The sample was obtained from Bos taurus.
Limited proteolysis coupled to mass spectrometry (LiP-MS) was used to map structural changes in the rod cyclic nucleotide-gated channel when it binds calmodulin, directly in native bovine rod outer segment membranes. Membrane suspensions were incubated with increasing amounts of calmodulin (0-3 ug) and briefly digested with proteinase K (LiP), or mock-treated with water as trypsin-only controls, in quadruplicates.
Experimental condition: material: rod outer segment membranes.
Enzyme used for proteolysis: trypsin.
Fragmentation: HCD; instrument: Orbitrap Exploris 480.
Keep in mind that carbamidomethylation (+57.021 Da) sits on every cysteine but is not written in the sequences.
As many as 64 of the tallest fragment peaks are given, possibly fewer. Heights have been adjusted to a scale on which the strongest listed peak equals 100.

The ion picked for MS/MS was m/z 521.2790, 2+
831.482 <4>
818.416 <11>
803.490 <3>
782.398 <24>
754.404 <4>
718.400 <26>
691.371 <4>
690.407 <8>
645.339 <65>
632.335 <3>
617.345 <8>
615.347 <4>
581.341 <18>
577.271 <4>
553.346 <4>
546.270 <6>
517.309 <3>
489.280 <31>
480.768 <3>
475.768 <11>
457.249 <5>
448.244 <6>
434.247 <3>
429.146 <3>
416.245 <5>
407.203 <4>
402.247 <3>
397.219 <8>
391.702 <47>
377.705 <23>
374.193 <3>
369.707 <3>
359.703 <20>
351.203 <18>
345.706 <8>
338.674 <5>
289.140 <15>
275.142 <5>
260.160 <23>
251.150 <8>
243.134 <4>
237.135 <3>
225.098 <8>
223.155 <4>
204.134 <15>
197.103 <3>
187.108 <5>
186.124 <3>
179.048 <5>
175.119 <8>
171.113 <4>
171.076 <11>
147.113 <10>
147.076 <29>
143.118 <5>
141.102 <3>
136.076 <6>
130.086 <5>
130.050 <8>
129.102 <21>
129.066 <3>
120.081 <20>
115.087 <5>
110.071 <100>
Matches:
* M[Oxidation]REIVHLQ [50%]
* M[Oxidation]REIVHIQ [50%]
Precursor neutral mass: 1040.543 Da
Peak annotations, assuming the first: 147.076 -> y1, 260.160 -> y2, 397.219 -> y3, 369.707 -> y6^2, 546.270 -> b4, 645.339 -> b5, 782.398 -> b6, 391.702 -> b6^2, 448.244 -> b7^2, 129.066 -> y1-18, 130.050 -> y1-17, 243.134 -> y2-17, 581.341 -> b5-64, 718.400 -> b6-64, 831.482 -> b7-64, 617.345 -> a5, 754.404 -> a6, 489.280 -> precursor-64^2, 223.155 -> internal HL-28, 237.135 -> internal VH, 251.150 -> internal HL, 110.071 -> immonium H